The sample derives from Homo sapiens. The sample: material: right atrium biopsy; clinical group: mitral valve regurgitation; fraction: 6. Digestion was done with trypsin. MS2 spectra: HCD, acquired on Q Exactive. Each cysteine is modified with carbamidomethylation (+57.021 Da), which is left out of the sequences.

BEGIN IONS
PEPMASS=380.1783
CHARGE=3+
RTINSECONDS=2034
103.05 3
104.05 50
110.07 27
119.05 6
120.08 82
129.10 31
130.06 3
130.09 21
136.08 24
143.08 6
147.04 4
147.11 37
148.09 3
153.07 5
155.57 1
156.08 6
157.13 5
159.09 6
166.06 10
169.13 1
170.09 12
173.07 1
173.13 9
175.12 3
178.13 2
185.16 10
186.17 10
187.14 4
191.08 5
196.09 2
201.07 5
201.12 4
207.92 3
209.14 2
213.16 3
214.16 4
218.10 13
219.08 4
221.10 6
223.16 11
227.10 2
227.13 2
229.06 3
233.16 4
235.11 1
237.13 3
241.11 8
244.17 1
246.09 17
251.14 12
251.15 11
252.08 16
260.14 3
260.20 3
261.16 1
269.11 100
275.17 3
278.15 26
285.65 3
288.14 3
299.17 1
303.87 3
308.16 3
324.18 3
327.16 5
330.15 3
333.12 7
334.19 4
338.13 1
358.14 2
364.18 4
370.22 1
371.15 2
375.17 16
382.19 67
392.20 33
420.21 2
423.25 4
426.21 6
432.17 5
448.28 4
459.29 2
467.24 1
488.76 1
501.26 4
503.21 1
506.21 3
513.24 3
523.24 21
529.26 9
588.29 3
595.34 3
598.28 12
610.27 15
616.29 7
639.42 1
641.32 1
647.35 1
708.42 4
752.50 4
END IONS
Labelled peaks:
147.11 → y1
278.15 → y2
392.20 → y3
523.24 → y4
610.27 → y5
269.11 → b2
382.19 → b3
529.26 → b4
616.29 → b5
129.10 → y1-H2O
130.09 → y1-NH3
260.14 → y2-H2O
375.17 → y3-NH3
506.21 → y4-NH3
364.18 → b3-H2O
598.28 → b5-H2O
241.11 → a2
501.26 → a4
588.29 → a5
191.08 → int. SM-CO
201.07 → int. SM-H2O
218.10 → int. MN-CO
219.08 → int. SM
223.16 → int. HI-CO
233.16 → int. IF-CO
235.11 → int. FS
246.09 → int. MN
251.15 → int. HI
261.16 → int. IF
333.12 → int. SMN
104.05 → imm M
110.07 → imm H
120.08 → imm F
Sequence: MHIFSMNMK, very high
Theoretical neutral mass: 1137.5133 Da; Backbone bonds with an ion: 7 of 8; Taxon: Homo sapiens; Residues whose order the peaks leave open: M1-H2